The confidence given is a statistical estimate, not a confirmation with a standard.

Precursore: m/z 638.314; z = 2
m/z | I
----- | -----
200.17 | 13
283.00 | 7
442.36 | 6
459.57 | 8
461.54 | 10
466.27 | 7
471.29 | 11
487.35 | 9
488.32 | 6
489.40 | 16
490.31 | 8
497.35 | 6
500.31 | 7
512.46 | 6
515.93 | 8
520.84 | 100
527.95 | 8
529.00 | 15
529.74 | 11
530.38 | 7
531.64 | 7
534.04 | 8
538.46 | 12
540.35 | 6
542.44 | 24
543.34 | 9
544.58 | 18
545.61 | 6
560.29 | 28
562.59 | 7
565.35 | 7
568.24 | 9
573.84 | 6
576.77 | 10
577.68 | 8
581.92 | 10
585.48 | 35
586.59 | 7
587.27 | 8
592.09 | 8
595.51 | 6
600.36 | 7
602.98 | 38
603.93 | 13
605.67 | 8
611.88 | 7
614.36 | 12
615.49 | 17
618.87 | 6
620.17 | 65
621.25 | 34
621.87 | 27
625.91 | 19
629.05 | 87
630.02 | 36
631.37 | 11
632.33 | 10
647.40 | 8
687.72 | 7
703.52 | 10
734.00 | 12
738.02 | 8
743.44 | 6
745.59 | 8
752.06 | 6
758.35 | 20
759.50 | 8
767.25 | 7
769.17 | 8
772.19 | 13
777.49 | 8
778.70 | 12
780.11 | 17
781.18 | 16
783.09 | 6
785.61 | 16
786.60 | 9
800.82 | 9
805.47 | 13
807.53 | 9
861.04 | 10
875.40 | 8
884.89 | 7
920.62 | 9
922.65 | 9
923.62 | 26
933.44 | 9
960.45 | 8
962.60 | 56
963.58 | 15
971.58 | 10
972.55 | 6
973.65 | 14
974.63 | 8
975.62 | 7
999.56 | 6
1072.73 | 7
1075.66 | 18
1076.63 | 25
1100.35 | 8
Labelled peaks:
- y4, 471.29
- y5, 542.44
- y7, 758.35
- y11^2, 602.98
- b6, 647.40
- b8, 805.47
- b9, 933.44
- b5-H2O, 500.31
- y5 iso1, 543.34
- y7 iso1, 759.50
Best candidate: AFDAIESAQSAR[+10.0083] [moderate]
Precursor neutral mass: 1274.613 Da

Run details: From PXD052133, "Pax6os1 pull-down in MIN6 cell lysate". The biological source of the sample is Mus musculus. The sample: strain: MIN6; material: cell lysate; treatment: RNA pull-down; bait: Pax6os1 (heavy) mixed with Slc16a1 3' UTR control (light). Digestion: trypsin. The instrument in this experiment was Orbitrap Fusion; ions were fragmented by CID. Expect fragment mass errors of up to 0.5 m/z.